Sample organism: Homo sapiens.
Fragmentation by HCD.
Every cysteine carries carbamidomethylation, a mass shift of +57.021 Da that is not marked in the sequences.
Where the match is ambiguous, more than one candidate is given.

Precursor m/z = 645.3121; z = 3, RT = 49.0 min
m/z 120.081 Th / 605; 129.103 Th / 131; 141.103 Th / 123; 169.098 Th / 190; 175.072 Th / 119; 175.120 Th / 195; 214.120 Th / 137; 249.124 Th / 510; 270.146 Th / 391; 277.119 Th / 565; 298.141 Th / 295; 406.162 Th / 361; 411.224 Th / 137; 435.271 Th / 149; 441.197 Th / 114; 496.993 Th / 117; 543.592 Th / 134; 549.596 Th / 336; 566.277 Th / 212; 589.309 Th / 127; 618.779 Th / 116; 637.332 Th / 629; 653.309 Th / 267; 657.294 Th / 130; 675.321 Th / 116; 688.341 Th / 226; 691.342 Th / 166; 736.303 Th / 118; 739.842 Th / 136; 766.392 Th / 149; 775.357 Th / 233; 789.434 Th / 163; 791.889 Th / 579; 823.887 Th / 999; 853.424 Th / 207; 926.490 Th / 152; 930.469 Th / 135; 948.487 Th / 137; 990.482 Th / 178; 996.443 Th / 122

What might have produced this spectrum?
SSIPAEIMDHSISPFM(ox)R, 0.99

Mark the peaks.
823.887,y14^2
120.081,imm. F
791.889,y14-64^2
270.146,b3-18
549.596,y14^3
298.141,internal-PAE
653.309,y5
775.357,y13^2
566.277,y4
853.424,y7
175.120,y1
990.482,y8
926.490,y8-64
766.392,y6
411.224,internal-IPAE
739.842,y12^2
657.294,internal-PAEIMD
589.309,y5-64
175.072,b2
618.779,y10^2
675.321,y11^2